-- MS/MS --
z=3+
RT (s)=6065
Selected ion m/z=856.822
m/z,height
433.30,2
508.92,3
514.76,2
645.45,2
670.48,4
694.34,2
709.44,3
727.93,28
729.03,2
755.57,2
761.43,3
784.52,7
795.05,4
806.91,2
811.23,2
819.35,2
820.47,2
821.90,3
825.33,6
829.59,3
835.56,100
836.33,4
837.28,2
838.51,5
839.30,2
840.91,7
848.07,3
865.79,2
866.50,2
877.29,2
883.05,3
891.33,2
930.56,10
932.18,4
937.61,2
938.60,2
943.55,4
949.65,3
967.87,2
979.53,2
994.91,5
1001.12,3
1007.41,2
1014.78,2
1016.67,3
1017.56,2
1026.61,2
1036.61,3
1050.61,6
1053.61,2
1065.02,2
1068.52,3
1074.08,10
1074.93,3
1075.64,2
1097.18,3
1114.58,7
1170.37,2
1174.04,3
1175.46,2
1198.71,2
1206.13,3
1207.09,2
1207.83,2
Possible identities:
1. [+229.1629]-LQSTK[+229.1629]PIIDLYEEM[+15.9949]GK[+229.1629], probability 99%
Molecular formula: C107[13C]12H197N22[15N]3O34S
Matched intensity: 24%
Backbone bonds with an ion: 8 of 15
Species: Homo sapiens
Observed mass: 2567.444 Da
Peptide ends: one end was not made by the enzyme
Order not shown by the fragments: L1-K5, P6-I8, E13-M14
Fragment assignments: 433.30 y2, 670.48 b8^2+, 709.44 y4, 727.93 b9^2+, 784.52 b10^2+, 820.47 y5-H2O, 838.51 y5, 930.56 b12^2+, 1016.67 b5, 1017.56 b5 isotope, 1097.18 b15^2+, 1114.58 y7

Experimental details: Taxonomy: Homo sapiens. Sample conditions: fraction: 17. Proteins were digested with trypsin. The instrument in this experiment was Orbitrap Fusion Lumos; ions were fragmented by CID. Low-resolution MS/MS; allow 0.5 m/z on fragment masses.